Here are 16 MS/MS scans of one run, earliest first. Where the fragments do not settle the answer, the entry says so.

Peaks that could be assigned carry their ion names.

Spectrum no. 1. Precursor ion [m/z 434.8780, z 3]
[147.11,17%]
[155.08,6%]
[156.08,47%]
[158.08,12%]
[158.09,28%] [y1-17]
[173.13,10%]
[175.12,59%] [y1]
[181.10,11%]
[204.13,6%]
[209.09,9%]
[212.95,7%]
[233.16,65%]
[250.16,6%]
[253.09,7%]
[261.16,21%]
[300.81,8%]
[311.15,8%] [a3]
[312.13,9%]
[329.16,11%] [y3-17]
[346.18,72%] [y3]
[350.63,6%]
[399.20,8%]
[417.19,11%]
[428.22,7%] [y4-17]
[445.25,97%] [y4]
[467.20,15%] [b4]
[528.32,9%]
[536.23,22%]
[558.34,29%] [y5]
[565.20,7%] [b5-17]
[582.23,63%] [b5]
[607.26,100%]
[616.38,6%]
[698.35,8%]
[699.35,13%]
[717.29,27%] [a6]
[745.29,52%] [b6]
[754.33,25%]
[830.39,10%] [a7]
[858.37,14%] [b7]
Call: [+57.0215]-SHGQDYLVGNR
Posterior probability: 45%
Competing matches: SH[+57.0215]GQDYLVGNR - 25%
The fragments leave the site open.

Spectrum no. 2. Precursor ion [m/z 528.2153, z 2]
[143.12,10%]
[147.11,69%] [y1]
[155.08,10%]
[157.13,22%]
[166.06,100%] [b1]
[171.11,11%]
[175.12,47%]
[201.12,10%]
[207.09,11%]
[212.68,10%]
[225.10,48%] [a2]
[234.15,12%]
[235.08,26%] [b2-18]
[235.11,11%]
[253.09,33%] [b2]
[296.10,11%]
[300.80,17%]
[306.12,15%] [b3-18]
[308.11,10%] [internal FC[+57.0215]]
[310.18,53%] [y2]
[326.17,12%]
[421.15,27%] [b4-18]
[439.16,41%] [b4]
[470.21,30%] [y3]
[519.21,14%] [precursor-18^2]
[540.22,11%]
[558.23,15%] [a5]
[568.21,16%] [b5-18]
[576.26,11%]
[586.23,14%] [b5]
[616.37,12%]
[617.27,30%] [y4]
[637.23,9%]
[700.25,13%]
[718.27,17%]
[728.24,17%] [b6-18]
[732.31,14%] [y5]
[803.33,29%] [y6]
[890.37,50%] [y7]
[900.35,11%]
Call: [+27.9949]-HSADFC[+57.0215]YK
Posterior probability: 90%
Competing matches: none
Mods: formylation on the N-terminus and carbamidomethylation on C6; Monoisotopic mass: 1054.4178 Da

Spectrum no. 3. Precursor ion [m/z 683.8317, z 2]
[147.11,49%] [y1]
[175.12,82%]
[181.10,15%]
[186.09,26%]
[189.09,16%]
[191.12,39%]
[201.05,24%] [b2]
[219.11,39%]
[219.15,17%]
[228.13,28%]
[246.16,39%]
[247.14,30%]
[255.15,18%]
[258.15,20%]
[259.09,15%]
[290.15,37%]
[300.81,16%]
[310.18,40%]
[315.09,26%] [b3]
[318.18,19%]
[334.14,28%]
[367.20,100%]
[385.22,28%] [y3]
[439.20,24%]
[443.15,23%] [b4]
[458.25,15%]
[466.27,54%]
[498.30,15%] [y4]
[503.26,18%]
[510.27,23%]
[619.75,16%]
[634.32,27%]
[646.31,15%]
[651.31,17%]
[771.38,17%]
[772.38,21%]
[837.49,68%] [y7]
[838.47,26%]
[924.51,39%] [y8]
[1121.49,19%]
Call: [+27.9949]-GDNQSPIELHTK
Posterior probability: 80%
Competing matches: none

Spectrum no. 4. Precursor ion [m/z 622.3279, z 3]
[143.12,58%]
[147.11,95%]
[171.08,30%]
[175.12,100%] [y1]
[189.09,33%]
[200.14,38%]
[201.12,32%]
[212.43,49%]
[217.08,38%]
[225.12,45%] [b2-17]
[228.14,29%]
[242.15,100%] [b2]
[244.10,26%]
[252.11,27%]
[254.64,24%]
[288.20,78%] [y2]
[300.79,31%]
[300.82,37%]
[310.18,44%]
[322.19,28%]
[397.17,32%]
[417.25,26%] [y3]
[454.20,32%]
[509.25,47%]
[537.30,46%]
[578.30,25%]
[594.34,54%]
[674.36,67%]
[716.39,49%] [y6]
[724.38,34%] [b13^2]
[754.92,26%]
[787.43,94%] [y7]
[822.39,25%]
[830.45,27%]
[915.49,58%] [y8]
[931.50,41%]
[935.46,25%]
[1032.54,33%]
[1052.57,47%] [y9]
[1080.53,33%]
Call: LQNLSQQHQAAVEELR selected as M+1
Posterior probability: 98%
Competing matches: none
Mods: none; Monoisotopic mass: 1862.9599 Da; From protein: Golgin subfamily A member 4 (Golga4, Q5U4E6); Residues: 677-692; Species: Rattus norvegicus

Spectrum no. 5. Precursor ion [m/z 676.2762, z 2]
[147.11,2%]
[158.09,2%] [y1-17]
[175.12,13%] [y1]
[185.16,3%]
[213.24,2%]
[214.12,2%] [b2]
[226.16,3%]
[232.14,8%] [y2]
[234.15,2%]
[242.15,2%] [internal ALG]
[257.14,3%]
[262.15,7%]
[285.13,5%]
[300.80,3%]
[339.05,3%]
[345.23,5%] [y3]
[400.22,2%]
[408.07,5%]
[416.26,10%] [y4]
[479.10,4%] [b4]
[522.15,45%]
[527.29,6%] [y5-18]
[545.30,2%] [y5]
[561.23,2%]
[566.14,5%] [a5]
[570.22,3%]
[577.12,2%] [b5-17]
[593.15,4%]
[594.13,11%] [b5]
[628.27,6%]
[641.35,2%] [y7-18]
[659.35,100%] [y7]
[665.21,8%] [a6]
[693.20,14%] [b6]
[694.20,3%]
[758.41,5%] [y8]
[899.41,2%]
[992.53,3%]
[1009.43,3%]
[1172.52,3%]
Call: VNPDDVGGEALGR with an iron(III) ion in place of three protons (+52.911 Da) (unlocalised)
Posterior probability: 90%
Competing matches: none

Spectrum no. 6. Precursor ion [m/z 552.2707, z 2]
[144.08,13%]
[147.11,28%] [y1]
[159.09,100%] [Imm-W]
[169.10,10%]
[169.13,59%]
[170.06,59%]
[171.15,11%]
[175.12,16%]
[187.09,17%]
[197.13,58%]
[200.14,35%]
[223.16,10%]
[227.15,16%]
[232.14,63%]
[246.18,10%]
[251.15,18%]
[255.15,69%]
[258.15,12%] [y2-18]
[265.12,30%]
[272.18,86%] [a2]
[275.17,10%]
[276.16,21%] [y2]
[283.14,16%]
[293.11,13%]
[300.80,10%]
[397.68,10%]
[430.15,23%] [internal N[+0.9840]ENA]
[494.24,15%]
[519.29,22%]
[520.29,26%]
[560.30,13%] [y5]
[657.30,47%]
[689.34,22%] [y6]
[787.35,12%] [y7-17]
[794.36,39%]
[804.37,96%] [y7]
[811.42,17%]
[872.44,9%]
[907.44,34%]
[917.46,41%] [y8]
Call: WLN[+0.9840]ENAVEK
Posterior probability: 98%
Competing matches: none
Mods: deamidation on N3; Monoisotopic mass: 1102.5295 Da; From protein: Adenosylhomocysteinase (Ahcy, P10760); Residues: 310-318; Species: Rattus norvegicus

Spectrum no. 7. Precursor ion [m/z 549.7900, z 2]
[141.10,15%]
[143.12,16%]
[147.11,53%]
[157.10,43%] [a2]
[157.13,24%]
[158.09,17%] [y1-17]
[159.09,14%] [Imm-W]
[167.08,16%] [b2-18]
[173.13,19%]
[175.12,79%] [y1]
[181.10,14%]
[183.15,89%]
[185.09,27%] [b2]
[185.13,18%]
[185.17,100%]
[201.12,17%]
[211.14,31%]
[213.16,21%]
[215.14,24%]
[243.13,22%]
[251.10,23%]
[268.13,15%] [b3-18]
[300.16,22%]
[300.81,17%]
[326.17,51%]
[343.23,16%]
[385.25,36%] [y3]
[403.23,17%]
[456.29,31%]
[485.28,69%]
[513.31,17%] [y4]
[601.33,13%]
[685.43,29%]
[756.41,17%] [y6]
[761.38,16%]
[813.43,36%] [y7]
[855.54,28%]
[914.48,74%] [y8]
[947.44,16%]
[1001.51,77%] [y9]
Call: PSTGGWQPLR
Posterior probability: 99%
Competing matches: none
Mods: none; Monoisotopic mass: 1097.5618 Da; From protein: Hydroxyproline dehydrogenase (Prodh2, Q2V057); Residues: 14-23; Species: Rattus norvegicus

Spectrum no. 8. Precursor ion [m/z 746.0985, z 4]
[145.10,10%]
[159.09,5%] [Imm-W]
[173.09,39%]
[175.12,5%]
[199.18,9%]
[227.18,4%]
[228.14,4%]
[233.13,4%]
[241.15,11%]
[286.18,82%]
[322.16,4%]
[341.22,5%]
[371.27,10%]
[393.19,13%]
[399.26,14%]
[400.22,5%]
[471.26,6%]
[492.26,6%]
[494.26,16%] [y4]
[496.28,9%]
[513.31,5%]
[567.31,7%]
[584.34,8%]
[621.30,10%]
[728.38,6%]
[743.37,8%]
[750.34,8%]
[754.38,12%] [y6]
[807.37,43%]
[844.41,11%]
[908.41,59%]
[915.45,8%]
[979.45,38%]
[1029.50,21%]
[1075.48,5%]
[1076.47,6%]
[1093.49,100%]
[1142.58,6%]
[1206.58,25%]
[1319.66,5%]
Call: ETILNDREEEHRESTWSNPYPYSK selected as M+1
Posterior probability: 50%
Competing matches: none

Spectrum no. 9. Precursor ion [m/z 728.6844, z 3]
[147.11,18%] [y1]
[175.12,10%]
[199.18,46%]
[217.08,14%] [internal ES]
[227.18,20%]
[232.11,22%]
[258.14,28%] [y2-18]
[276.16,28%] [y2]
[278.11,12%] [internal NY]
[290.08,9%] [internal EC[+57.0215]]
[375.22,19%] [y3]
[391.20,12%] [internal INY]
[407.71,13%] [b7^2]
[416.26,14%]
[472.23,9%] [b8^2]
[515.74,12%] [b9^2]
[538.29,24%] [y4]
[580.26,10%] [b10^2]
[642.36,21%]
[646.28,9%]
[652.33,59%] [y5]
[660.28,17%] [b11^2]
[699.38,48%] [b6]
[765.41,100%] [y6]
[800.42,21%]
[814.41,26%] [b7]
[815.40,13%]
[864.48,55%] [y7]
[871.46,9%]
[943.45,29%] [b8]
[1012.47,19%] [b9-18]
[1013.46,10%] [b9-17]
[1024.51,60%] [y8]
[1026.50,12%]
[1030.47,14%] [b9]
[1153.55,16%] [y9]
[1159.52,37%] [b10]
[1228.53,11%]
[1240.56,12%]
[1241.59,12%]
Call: KLRGEDDESEC[+57.0215]VINYVEK selected as M+1
Posterior probability: 99%
Competing matches: none
Mods: carbamidomethylation on C11; Monoisotopic mass: 2182.0212 Da; From protein: Cytosolic 10-formyltetrahydrofolate dehydrogenase (Aldh1l1, P28037); Residues: 394-411; Species: Rattus norvegicus

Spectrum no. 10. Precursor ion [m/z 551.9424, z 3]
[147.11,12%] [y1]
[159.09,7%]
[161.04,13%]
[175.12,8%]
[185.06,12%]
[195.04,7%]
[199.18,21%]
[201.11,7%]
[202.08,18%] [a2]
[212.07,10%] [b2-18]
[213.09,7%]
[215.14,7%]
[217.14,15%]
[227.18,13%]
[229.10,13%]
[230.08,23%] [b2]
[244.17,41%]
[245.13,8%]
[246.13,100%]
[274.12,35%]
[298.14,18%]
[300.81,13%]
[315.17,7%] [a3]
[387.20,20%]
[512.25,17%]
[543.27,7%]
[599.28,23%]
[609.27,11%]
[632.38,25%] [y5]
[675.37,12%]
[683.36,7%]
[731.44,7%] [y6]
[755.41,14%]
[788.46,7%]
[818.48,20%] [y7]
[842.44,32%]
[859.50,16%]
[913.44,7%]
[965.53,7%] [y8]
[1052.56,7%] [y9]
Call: DNLEESFSVSELRK selected as M+1
Posterior probability: 99%
Competing matches: none
Mods: none; Monoisotopic mass: 1651.8053 Da; From protein: Endoribonuclease LACTB2 (Lactb2, Q561R9); Residues: 230-243; Species: Rattus norvegicus

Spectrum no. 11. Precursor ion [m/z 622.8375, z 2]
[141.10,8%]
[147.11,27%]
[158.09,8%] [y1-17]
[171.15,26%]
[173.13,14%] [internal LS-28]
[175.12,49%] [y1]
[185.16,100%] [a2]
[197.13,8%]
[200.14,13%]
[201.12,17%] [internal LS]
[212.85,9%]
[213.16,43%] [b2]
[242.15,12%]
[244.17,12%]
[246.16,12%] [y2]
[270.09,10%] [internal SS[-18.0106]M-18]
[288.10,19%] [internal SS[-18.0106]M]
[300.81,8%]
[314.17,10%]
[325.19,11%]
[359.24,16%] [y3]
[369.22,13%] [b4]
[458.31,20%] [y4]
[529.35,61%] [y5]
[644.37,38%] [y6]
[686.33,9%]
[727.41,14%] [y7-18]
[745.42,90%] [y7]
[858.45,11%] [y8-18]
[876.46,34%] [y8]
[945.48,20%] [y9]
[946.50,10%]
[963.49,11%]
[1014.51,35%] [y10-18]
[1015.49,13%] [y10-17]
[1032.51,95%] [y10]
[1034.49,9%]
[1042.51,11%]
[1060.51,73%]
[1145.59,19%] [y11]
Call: VLSS[-18.0106]MTDAVLAR
Posterior probability: 50%
Competing matches: VLS[-18.0106]SMTDAVLAR - 35%
The fragments leave the site open.
From protein: Ornithine transcarbamylase, mitochondrial (Otc, P00481); Residues: 130-141; Species: Rattus norvegicus

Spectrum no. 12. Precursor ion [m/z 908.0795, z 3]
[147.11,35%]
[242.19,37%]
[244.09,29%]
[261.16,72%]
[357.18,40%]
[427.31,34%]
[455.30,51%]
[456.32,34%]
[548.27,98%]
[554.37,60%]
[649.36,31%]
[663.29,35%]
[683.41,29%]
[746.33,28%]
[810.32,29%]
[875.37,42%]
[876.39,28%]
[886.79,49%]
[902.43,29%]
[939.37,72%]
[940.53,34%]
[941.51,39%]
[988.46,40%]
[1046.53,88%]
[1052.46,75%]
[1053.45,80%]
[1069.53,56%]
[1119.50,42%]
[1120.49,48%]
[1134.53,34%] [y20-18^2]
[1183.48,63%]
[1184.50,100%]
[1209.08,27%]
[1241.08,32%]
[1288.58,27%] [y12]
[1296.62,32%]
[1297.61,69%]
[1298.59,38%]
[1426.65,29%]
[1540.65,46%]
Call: GFGSSYHPVC[+57.0215]ELVC[+57.0215]LENTHSSAGGR selected as M+1
Posterior probability: 45%
Competing matches: none

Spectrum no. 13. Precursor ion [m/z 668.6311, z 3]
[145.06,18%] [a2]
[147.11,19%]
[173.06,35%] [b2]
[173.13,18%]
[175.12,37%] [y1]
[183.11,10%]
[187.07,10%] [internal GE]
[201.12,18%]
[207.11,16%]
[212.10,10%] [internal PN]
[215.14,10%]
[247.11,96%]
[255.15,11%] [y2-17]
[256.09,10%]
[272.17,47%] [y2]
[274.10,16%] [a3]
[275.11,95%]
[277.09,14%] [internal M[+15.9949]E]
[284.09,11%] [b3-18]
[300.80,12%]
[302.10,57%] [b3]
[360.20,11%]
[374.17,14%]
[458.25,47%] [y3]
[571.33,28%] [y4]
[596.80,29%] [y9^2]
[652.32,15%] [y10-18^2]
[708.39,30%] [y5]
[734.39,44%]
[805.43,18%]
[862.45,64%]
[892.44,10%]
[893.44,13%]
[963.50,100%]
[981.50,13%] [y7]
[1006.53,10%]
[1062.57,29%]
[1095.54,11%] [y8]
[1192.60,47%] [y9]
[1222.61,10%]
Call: N[+0.9840]GEYAM[+15.9949]EPNC[+57.0215]LHIWPR
Posterior probability: 98%
Competing matches: none
Mods: deamidation on N1, oxidation on M6 and carbamidomethylation on C10; Monoisotopic mass: 2002.8666 Da; From protein: Kynurenine 3-monooxygenase (Kmo, O88867); Residues: 203-218; Species: Rattus norvegicus

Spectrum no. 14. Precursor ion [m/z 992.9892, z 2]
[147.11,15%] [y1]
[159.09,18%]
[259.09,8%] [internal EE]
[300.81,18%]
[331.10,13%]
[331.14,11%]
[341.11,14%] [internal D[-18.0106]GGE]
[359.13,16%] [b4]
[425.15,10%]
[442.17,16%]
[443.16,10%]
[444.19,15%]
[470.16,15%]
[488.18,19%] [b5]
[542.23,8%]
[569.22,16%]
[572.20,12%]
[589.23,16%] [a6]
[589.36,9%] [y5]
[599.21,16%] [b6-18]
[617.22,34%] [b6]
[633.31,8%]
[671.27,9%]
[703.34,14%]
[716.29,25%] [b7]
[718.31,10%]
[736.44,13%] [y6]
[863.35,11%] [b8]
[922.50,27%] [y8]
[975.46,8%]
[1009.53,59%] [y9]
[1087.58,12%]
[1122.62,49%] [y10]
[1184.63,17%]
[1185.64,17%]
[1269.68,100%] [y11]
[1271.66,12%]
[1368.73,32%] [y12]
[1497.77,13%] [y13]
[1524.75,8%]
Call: FD[-18.0106]GGEEVFLSGEFNSLKK
Posterior probability: 80%
Competing matches: FDGGE[-18.0106]EVFLSGEFNSLKK - 5%
The fragments leave the site open.
From protein: 2,4-dienoyl-CoA reductase [(3E)-enoyl-CoA-producing], mitochondrial (Decr1, Q64591); Residues: 299-316; Species: Rattus norvegicus

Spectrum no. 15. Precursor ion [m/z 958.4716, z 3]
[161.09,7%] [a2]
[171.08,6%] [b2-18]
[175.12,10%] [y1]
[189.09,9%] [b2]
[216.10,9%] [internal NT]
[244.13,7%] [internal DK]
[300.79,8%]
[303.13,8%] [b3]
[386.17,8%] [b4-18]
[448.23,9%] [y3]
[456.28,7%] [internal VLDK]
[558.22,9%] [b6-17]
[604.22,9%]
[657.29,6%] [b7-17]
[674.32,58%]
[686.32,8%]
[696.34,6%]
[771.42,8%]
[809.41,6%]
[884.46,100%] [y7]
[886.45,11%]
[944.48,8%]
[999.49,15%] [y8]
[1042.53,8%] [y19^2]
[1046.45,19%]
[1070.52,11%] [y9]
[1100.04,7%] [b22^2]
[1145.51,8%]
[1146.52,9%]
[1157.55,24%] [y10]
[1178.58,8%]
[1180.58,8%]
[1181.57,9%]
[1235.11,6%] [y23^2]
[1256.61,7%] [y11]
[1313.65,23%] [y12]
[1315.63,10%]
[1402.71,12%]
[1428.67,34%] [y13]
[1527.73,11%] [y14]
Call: TSNTNGVDTVLDKVDGVSADPIPESWR selected as M+1
Posterior probability: 98%
Competing matches: none
Mods: none; Monoisotopic mass: 2871.3886 Da; From protein: Long-chain fatty acid transport protein 2 (Slc27a2, P97524); Residues: 185-211; Species: Rattus norvegicus

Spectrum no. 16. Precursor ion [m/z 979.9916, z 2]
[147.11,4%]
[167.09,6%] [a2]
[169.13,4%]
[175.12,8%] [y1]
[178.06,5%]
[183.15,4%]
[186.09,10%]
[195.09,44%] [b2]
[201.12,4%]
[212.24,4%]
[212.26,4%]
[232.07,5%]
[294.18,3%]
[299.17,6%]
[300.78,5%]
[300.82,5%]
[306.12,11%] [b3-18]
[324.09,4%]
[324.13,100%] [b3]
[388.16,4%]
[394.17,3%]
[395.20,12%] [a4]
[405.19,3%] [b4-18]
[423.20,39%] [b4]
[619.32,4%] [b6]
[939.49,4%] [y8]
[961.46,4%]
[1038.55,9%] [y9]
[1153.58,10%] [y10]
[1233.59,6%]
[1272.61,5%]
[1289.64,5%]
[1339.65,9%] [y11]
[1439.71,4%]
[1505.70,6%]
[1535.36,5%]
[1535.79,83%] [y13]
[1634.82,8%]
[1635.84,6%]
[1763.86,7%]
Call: GHEVPVWDVLTSNYVSR selected as M+1
Posterior probability: 99%
Competing matches: none
Mods: none; Monoisotopic mass: 1956.9694 Da; From protein: Epiplakin 1 (Eppk1, A0A8I6AHY5); Species: Rattus norvegicus

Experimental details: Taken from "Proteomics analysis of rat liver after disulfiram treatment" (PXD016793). Biological source: Rattus norvegicus. Experimental condition: strain: Sprague-Dawley; material: liver; treatment: none (standard diet alone); dose: 0 mg/kg body weight; medium: standard diet; time: 12 weeks. Proteins were digested with trypsin. Data were collected with HCD fragmentation on Q Exactive.